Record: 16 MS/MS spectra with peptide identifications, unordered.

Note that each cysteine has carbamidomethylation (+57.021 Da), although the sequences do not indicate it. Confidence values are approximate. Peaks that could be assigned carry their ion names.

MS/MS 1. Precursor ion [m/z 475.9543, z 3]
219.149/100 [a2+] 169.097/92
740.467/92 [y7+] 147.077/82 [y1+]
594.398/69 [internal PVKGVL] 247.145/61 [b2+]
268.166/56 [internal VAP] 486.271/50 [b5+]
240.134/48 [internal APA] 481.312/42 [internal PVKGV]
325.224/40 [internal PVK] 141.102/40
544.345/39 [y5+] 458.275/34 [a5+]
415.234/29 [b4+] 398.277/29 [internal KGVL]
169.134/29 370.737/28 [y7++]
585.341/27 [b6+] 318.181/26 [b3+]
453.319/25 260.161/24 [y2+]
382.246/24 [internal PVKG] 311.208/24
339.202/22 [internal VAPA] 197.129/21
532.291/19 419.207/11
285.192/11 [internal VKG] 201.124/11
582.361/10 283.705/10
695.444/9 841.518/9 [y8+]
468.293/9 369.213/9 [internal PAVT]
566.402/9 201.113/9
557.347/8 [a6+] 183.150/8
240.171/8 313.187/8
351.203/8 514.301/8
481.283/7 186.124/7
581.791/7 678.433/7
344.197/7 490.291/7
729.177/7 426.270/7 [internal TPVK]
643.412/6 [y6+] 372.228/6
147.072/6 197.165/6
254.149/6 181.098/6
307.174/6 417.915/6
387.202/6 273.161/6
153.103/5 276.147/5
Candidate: FVAPAVTPVKGVLQ 0.99
Theoretical neutral mass: 1424.8391 Da
Error: +1.4 ppm
Matched intensity: 67%
Stretches of unproven order: F1-V2, K10-V12

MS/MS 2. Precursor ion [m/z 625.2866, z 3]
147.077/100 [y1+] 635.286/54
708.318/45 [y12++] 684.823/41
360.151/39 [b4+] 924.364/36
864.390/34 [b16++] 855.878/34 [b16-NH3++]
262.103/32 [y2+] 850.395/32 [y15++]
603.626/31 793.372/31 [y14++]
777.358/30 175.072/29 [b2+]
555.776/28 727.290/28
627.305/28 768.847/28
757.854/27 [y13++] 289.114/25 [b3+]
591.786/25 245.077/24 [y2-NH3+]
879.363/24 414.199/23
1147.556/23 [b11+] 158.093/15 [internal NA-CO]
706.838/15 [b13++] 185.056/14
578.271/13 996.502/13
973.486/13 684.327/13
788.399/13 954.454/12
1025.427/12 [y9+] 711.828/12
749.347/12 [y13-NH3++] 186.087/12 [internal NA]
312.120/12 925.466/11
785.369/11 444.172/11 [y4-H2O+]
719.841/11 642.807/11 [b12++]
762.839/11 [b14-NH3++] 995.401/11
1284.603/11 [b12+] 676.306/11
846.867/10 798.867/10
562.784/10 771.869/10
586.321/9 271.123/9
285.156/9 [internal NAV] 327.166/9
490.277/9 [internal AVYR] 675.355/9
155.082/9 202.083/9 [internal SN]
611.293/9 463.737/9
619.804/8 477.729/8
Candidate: SSNAVYRAPSNHQEADQ 0.99
Theoretical neutral mass: 1872.8351 Da
Error: +1.5 ppm
Matched intensity: 48%
Stretches of unproven order: Y6-A8, P9-N11, E14-A15

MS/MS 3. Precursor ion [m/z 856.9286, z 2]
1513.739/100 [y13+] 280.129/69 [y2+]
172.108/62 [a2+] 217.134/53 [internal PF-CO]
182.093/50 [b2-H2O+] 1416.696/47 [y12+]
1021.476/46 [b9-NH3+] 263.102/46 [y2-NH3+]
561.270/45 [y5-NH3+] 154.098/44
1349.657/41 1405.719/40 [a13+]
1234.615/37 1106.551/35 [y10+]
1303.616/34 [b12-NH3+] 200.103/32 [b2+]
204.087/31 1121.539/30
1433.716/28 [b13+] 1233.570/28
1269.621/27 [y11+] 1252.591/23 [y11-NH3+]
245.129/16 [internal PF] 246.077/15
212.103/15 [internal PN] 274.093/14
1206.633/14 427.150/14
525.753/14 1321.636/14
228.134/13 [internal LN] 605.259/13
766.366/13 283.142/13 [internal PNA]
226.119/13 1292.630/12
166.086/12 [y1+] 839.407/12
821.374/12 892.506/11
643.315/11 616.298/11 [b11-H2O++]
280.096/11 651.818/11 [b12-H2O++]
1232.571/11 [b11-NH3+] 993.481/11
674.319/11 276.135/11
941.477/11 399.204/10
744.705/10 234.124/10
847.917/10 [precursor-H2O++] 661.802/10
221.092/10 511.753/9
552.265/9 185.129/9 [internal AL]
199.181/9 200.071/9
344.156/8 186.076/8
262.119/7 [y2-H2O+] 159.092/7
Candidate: QAPFYTRSSPNALNF 0.90
Theoretical neutral mass: 1711.8318 Da
Error: +6.3 ppm
Matched intensity: 61%
Stretches of unproven order: Q1-A2, T6-L13

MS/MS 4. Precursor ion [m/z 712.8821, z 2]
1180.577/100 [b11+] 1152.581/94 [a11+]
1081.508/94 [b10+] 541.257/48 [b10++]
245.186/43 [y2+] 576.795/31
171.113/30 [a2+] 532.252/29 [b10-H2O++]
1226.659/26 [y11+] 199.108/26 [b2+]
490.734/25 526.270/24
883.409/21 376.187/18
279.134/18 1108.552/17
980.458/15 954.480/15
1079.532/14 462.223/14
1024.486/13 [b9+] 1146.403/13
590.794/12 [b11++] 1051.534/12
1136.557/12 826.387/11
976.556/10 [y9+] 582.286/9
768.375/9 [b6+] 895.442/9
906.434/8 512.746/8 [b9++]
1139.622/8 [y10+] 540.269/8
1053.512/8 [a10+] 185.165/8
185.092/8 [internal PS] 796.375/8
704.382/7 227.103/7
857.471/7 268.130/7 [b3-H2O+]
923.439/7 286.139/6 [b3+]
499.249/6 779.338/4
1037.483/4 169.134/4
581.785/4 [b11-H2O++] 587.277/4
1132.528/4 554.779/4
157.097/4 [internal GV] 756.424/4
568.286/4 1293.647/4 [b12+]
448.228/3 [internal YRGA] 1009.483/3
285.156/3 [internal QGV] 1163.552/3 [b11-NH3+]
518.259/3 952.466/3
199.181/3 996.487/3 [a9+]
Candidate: TPSYYRGAQGVIL 0.99
Theoretical neutral mass: 1423.7460 Da
Error: +2.6 ppm
Matched intensity: 61%
Stretches of unproven order: T1-P2, Y5-R6, G7-Q9

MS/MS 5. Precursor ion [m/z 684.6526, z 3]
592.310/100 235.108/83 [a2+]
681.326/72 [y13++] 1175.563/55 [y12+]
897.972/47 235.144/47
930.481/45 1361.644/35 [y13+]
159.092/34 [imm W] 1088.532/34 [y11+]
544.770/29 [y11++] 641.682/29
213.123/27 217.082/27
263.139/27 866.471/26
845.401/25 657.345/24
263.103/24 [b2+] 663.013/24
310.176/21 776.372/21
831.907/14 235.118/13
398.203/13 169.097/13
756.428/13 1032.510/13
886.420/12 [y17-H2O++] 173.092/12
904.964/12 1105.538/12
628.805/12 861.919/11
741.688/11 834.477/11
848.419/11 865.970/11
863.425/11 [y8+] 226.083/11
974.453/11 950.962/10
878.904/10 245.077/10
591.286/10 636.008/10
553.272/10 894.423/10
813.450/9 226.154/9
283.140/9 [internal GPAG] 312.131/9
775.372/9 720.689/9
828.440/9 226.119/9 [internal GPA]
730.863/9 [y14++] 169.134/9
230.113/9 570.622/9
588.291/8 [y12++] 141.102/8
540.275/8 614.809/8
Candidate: DFQNSVWSGPAGRESKEAS 0.90
Theoretical neutral mass: 2050.9344 Da
Error: +0.7 ppm
Matched intensity: 33%
Stretches of unproven order: D1-F2, Q3-S5, G9-A11, G12-S19

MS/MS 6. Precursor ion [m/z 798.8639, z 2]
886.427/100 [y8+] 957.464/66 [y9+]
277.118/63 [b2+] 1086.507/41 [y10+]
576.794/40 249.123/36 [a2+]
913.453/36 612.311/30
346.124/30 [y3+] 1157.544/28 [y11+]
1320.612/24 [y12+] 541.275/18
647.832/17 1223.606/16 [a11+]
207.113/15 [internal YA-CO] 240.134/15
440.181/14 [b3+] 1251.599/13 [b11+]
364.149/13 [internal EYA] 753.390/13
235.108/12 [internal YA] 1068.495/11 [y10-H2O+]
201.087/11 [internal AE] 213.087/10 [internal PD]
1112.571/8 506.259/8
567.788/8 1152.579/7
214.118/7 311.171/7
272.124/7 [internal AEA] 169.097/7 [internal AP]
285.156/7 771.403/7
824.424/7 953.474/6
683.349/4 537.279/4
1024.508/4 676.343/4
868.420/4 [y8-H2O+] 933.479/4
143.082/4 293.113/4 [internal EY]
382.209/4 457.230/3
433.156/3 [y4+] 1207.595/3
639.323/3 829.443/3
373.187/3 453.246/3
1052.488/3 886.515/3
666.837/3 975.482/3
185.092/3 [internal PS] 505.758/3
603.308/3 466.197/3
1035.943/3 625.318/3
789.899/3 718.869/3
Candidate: FEYAEAPSRLSPDD 0.99
Theoretical neutral mass: 1595.7104 Da
Error: +1.8 ppm
Matched intensity: 62%
Stretches of unproven order: F1-E2, P7-L10, P12-D14

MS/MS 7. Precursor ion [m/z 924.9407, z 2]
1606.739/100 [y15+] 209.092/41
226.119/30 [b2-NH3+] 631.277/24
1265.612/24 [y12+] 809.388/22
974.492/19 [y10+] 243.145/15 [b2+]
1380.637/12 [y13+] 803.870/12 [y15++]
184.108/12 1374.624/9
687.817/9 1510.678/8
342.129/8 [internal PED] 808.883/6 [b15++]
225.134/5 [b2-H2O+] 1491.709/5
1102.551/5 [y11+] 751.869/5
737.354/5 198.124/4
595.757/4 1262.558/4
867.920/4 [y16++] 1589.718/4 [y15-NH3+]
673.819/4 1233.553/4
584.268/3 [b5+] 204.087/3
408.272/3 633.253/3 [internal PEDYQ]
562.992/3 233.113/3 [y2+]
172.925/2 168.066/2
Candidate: NKPEDYQGGRTGEAIVD 0.90
Theoretical neutral mass: 1847.8650 Da
Error: +1.0 ppm
Matched intensity: 59%
Stretches of unproven order: P3-E4, G8-I15, V16-D17

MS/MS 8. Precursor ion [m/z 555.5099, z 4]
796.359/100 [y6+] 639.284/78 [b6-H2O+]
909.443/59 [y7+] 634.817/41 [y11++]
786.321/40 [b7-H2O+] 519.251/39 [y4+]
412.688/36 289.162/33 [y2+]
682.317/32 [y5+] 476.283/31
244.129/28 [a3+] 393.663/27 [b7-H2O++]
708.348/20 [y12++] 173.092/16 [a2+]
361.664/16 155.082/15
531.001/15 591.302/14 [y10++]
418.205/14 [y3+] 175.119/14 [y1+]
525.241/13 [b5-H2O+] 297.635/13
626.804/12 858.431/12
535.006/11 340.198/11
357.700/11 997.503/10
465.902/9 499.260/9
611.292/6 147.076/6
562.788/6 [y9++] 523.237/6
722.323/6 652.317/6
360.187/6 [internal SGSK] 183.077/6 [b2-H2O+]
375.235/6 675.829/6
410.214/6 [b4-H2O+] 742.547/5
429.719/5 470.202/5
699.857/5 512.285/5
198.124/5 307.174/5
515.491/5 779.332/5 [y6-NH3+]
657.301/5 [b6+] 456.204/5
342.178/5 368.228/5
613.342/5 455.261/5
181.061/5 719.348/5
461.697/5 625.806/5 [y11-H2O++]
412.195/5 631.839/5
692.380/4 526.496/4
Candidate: EAARDNM(ox)FSGSKINYTENR 0.99
Theoretical neutral mass: 2218.0073 Da
Error: +1.4 ppm
Matched intensity: 63%
Stretches of unproven order: E1-N6, S11-K12

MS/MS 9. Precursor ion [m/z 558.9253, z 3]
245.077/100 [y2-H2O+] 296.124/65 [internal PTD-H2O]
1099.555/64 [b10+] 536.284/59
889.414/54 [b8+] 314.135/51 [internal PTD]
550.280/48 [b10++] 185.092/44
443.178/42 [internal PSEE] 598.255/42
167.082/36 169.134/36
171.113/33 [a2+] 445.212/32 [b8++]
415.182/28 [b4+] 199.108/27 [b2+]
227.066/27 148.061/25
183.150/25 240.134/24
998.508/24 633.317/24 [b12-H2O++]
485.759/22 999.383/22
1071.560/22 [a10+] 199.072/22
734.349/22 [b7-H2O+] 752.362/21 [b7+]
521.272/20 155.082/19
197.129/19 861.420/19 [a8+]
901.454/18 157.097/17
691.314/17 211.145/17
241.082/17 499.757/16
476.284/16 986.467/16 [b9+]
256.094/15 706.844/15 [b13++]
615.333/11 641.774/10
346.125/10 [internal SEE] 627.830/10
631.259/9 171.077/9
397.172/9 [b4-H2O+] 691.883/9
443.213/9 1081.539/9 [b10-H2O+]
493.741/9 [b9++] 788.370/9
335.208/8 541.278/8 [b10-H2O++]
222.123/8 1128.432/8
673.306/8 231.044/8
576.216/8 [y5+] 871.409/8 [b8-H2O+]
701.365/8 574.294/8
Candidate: TPTDVTHHPIPSEED 0.99
Theoretical neutral mass: 1673.7533 Da
Error: +0.5 ppm
Matched intensity: 50%
Stretches of unproven order: T1-P2, T3-D4, V5-H7, P11-E13, E14-D15

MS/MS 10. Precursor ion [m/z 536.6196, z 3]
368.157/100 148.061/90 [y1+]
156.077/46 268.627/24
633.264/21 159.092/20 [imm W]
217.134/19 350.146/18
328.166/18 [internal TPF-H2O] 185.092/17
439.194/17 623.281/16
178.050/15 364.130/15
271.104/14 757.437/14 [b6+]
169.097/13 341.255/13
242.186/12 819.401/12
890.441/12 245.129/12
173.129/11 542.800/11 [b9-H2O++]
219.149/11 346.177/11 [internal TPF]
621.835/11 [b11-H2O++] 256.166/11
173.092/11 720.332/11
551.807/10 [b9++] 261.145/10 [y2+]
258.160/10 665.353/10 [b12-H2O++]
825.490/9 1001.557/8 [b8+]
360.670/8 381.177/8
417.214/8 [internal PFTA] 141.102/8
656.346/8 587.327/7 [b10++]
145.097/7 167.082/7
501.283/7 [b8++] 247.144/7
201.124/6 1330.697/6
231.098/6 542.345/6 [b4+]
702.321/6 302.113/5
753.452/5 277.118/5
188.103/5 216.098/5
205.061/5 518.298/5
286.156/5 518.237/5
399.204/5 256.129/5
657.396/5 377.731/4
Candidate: KKWVNTPFTASSIE 0.99
Theoretical neutral mass: 1606.8355 Da
Error: +0.9 ppm
Matched intensity: 28%
Stretches of unproven order: K1-V4, N5-T6, P7-F8

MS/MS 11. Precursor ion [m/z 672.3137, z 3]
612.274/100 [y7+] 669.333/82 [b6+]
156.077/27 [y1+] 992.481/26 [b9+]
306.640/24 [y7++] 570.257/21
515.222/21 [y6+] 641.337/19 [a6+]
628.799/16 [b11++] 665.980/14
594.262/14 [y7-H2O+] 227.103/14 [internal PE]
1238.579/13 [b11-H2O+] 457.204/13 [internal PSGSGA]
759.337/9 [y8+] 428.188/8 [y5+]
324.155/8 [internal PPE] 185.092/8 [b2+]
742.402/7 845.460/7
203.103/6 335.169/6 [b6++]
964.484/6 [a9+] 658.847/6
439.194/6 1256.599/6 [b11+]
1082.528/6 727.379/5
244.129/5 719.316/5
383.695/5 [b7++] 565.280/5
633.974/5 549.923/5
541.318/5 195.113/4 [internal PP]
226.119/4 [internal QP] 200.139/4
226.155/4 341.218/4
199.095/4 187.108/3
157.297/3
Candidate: SPERAQPPEYTFPSGSGAH 0.99
Theoretical neutral mass: 2013.9181 Da
Error: +0.6 ppm
Matched intensity: 77%
Stretches of unproven order: S1-P2, E3-Q6, P8-E9, Y10-T11, G15-A18

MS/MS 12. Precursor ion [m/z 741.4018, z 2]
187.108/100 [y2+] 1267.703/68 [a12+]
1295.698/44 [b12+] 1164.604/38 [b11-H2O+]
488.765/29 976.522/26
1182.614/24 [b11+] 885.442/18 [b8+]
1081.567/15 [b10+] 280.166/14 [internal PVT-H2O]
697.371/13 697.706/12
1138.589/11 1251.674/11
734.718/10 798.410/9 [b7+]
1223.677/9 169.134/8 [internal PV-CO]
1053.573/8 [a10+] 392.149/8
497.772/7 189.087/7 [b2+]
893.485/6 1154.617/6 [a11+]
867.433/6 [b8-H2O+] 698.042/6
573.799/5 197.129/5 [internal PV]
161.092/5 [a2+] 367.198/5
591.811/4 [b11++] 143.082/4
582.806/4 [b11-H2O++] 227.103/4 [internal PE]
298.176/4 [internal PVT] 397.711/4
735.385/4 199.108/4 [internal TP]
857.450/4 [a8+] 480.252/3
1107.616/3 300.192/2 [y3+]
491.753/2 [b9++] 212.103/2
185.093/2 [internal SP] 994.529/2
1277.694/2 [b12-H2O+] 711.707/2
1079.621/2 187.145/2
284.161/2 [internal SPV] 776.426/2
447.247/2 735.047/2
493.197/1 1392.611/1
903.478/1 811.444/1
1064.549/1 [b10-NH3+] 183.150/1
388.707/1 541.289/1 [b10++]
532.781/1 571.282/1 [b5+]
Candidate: STPERLNSPVTIPA 0.99
Theoretical neutral mass: 1480.7886 Da
Error: +0.3 ppm
Matched intensity: 67%
Stretches of unproven order: S1-T2, P3-R5, L6-N7, P13-A14

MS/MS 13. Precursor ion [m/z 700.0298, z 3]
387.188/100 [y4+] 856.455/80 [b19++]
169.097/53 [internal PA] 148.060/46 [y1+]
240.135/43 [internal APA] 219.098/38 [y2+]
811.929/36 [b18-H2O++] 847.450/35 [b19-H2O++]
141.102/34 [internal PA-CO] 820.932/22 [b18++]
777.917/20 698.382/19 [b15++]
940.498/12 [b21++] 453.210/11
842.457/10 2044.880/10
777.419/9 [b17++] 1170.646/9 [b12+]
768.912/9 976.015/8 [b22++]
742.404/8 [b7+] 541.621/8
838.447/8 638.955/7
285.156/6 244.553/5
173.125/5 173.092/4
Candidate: IKADKADKAAASGPASASAPAAE 0.90
Theoretical neutral mass: 2097.0702 Da
Error: -1.3 ppm
Matched intensity: 84%
Stretches of unproven order: I1-D7, K8-S12, G13-A15, S16-A17, P20-A21

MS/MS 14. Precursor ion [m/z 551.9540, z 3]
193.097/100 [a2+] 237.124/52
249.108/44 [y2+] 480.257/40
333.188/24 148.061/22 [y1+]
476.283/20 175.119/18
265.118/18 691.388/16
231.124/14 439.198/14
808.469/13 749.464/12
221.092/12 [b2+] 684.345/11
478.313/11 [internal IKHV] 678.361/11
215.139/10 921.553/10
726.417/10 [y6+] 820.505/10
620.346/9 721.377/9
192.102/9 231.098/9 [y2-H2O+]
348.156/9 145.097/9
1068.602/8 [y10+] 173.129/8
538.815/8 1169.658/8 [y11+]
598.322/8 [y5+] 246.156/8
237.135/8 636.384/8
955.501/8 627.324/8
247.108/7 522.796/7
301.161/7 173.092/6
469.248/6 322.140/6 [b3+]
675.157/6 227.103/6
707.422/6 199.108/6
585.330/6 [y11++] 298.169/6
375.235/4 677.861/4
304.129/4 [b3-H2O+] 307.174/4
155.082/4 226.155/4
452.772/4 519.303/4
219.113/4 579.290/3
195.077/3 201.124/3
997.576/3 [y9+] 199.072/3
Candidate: GYTYTASAIKHVITE 0.99
Theoretical neutral mass: 1652.8410 Da
Error: -0.5 ppm
Matched intensity: 34%
Stretches of unproven order: G1-Y2, S7-I9, H11-I13

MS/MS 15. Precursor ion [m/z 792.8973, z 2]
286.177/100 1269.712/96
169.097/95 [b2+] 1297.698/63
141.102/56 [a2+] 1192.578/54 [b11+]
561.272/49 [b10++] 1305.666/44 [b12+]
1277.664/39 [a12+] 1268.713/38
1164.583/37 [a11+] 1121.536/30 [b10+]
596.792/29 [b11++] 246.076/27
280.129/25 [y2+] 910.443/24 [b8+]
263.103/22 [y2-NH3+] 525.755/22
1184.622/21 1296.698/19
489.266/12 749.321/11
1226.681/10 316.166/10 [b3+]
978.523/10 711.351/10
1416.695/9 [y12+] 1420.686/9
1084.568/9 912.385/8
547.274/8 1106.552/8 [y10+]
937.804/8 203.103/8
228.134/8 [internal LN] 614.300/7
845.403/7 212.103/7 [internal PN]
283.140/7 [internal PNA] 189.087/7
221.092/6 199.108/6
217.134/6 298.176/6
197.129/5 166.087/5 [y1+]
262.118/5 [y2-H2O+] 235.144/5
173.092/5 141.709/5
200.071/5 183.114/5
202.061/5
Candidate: APFYTRSSPNALNF 0.99
Theoretical neutral mass: 1583.7732 Da
Error: +4.3 ppm
Matched intensity: 50%
Stretches of unproven order: A1-P2, T5-S8, P9-N10

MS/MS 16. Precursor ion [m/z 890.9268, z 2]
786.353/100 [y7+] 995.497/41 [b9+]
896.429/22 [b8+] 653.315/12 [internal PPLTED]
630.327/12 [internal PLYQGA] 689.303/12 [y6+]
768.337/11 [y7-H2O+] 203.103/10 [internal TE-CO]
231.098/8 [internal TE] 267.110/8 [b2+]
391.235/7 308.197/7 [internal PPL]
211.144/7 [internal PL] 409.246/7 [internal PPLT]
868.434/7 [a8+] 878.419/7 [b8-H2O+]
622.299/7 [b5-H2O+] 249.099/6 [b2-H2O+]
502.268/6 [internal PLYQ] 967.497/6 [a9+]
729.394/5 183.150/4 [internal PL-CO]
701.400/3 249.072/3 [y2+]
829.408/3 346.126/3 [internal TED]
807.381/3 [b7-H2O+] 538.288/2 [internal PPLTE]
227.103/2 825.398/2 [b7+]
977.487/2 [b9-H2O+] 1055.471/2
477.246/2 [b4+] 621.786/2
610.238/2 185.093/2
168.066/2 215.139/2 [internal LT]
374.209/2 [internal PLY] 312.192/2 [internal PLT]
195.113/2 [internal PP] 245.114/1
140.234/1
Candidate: EHPLYQGAVPPLTEDD 0.90
Theoretical neutral mass: 1779.8315 Da
Error: +4.2 ppm
Matched intensity: 90%
Stretches of unproven order: E1-H2, P3-L4, Y5-G7, P11-E14

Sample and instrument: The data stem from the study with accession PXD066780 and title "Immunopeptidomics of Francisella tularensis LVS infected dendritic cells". Was there a digestion step? No, the peptides were measured without protease treatment. Measured on Q Exactive.